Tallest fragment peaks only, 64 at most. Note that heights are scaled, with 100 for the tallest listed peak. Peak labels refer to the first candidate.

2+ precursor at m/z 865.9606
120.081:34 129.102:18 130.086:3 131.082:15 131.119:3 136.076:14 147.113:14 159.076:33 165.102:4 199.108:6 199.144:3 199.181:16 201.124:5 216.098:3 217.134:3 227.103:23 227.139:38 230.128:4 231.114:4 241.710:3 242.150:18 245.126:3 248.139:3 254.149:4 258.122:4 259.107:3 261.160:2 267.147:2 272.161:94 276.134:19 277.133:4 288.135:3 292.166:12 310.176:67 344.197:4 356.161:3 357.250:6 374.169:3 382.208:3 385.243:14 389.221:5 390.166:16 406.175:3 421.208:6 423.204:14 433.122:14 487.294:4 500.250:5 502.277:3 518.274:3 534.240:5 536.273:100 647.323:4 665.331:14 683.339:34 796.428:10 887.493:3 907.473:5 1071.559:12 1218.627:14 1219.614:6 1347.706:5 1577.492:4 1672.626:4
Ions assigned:
120.081	imm. F
129.102	y(1)-H2O
130.086	y(1)-NH3
131.082	a(2)
136.076	imm. Y
147.113	y(1)
159.076	b(2)
199.108	internal PE-CO
227.103	internal PE
242.150	internal IQ
248.139	internal QF-CO
254.149	b(3)-H2O
261.160	internal IF
272.161	b(3)
276.134	internal QF
292.166	y(2)-H2O
310.176	y(2)
356.161	internal FPE-H2O
357.250	a(4)
374.169	internal FPE
385.243	b(4)
389.221	internal IQF
390.166	internal PEY
421.208	y(3)-H2O
423.204	internal QFF
536.273	y(4)
665.331	y(5)-H2O
683.339	y(5)
796.428	y(6)
1071.559	y(8)
1218.627	y(9)
First choice: SALIQFFQIFPEYK (prob. 99%)
Calculated mass: 1729.9079 Da; Precursor mass error: -0.7 ppm; Intensity explained: 78%; Cleavages seen: 10 of 13; Protein match: Probable serine carboxypeptidase CPVL (CPVL, Q9H3G5); Precursor neutral mass: 1729.907 Da; Order taken from the database: S1-A2, F7-Q8, P11-E12

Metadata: Sample organism: Homo sapiens. Fragmented by HCD.